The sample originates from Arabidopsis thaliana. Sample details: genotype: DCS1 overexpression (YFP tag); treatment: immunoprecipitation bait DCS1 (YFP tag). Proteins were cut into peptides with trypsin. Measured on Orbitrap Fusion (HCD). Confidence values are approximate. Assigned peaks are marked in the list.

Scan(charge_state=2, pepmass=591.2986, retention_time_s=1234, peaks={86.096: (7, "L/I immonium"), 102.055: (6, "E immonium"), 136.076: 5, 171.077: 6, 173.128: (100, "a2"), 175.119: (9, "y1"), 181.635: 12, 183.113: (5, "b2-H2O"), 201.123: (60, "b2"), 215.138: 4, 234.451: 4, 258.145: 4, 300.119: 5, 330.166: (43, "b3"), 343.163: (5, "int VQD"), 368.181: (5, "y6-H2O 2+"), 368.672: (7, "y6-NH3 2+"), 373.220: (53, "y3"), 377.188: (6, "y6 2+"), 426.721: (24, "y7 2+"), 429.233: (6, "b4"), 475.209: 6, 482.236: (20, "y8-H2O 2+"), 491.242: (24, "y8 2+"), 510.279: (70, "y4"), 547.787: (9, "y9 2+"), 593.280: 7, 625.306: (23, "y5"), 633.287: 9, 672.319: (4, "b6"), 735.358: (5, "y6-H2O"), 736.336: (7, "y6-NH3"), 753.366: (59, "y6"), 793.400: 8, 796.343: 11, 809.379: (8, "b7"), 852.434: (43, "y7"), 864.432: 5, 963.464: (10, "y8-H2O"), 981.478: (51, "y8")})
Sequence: SLEVQDHPTR
Reliability: 99%
Molecular formula: C49H80N16O18; Calculated monoisotopic mass: 1180.5836 Da; Intensity explained: 89%; Order not shown by the fragments: P8-T9